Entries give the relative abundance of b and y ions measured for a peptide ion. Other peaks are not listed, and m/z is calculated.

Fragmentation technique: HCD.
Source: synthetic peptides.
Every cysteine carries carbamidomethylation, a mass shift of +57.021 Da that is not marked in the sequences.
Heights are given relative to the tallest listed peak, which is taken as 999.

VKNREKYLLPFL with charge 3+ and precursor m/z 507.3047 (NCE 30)
132.102	668	y1
228.171	42	b2
279.170	213	y2
376.223	184	y3
378.230	11	b6^2
459.761	27	b7^2
489.307	9	y4
498.315	9	b4
516.303	157	b8^2
572.846	999	b9^2
621.372	414	b10^2
627.357	24	b5
646.872	86	y10^2
694.906	664	b11^2
710.919	17	y11^2
755.452	16	b6
918.516	39	b7
1031.600	38	b8
1144.684	69	b9
1292.736	23	y10

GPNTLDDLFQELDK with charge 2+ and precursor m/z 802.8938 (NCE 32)
147.113	135	y1
155.081	214	b2
262.140	302	y2
269.124	179	b3
370.172	238	b4
375.224	238	y3
483.256	65	b5
504.256	299	y8^2
504.266	299	y4
598.283	60	b6
632.325	234	y5
713.310	38	b7
774.383	44	y13^2
779.393	402	y6
826.394	33	b8
892.477	325	y7
1007.504	360	y8
1122.531	999	y9
1230.564	14	b11
1235.615	498	y10
1336.663	300	y11
1450.706	176	y12

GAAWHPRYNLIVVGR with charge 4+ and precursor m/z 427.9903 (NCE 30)
129.066	126	b2
166.108	14	y3^2
175.119	316	y1
200.103	16	b3
215.642	17	y4^2
232.140	202	y2
331.209	565	y3
386.182	22	b4
388.701	16	b7^2
430.277	999	y4
441.926	85	y11^3
523.241	123	b5
527.254	798	b9^2
527.632	14	y13^3
543.361	80	y5
583.796	398	b10^2
593.856	577	y10^2
640.338	47	b11^2
662.386	236	y11^2
755.425	14	y12^2
933.552	13	y8
1053.501	114	b9
1166.585	19	b10

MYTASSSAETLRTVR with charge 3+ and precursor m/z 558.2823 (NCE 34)
175.119	320	y1
295.111	100	b2
373.238	69	y6^2
375.235	30	y3
396.159	45	b3
516.793	82	y9^2
560.309	170	y10^2
603.826	411	y11^2
639.344	469	y12^2
689.868	999	y13^2
771.400	345	y14^2

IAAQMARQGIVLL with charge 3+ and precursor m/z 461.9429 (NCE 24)
132.102	40	y1
185.128	158	b2
256.166	10	b3
500.802	23	y9^2
564.832	94	y10^2
600.350	999	y11^2
626.863	12	b12^2
635.869	26	y12^2
1000.597	4	y9

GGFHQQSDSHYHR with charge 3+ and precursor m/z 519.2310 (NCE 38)
115.050	35	b2
175.119	561	y1
306.654	326	y4^2
312.178	421	y2
350.170	304	y5^2
399.178	114	b4
475.241	999	y3
527.236	291	b5
612.300	244	y4
647.787	109	y10^2
655.295	99	b6
699.332	216	y5
814.359	74	y6
857.354	114	b8
901.391	214	y7
1029.450	88	y8

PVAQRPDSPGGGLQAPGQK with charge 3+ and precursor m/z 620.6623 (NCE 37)
147.113	156	y1
197.128	293	b2
268.166	58	b3
275.171	68	y2
325.193	42	b6^2
332.193	134	y3
382.706	89	b7^2
426.222	70	b8^2
429.246	999	y4
500.283	228	y5
552.325	33	b5
560.281	90	b12^2
628.341	110	y6
764.405	183	b7
832.429	297	y17^2
851.437	106	b8
855.468	67	y9
881.963	126	y18^2
912.490	94	y10
1096.575	64	y12
1119.554	114	b12
1232.638	41	b13
1308.654	42	y14

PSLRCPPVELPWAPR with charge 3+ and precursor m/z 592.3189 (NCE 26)
175.119	4	y1
185.092	16	b2
265.148	4	y4^2
272.172	28	y2
298.176	5	b3
307.658	16	b5^2
313.674	535	y5^2
343.209	51	y3
356.184	124	b6^2
370.216	77	y6^2
404.710	184	b7^2
454.245	209	b8^2
518.766	705	b9^2
529.288	118	y4
575.308	356	b10^2
581.324	24	y10^2
614.308	36	b5
623.834	30	b11^2
626.341	999	y5
661.340	31	y11^2
711.361	13	b6
716.874	6	b12^2
739.425	120	y6
752.392	22	b13^2
795.932	32	y13^2
839.448	97	y14^2
868.468	207	y7
907.482	58	b8
967.536	28	y8
1036.524	254	b9
1064.589	16	y9
1149.609	162	b10

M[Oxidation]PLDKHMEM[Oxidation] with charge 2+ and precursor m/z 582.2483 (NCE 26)
166.053	999	y1
245.095	166	b2
295.096	210	y2
358.180	167	b3
426.136	102	y3
460.204	173	y7^2
473.206	143	b4
499.725	624	b8^2
508.731	216	y8^2
563.195	131	y4
691.290	121	y5
738.360	77	b6
806.317	370	y6
869.401	369	b7
919.401	243	y7
998.443	462	b8
1016.454	226	y8

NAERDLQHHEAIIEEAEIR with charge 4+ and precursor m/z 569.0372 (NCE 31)
175.119	164	y1
186.087	16	b2
244.645	37	y4^2
288.203	228	y2
417.246	198	y3
434.538	76	b11^3
488.283	379	y4
551.263	178	b9^2
552.941	27	b14^3
615.784	281	b10^2
617.325	419	y5
651.303	999	b11^2
699.342	72	b6
700.343	28	b18^3
707.845	985	b12^2
746.368	393	y6
764.387	198	b13^2
827.401	35	b7
828.908	158	b14^2
859.452	60	y7
893.429	71	b15^2
964.460	43	b8

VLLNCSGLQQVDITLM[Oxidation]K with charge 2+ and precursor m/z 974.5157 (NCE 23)
147.113	87	y1
213.160	258	b2
294.148	315	y2
326.244	129	b3
407.232	264	y3
440.287	173	b4
508.280	857	y4
600.317	154	b5
621.364	161	y5
687.349	56	b6
736.391	527	y6
744.371	39	b7
754.876	156	y13^2
811.897	771	y14^2
835.459	277	y7
857.455	152	b8
868.440	999	y15^2
924.982	158	y16^2
963.518	508	y8
985.514	219	b9
1091.577	552	y9
1113.572	175	b10
1204.661	93	y10
1212.641	305	b11
1261.682	400	y11
1327.667	164	b12
1348.714	610	y12
1440.752	362	b13
1508.745	381	y13
1541.799	96	b14
1622.788	201	y14
1654.883	57	b15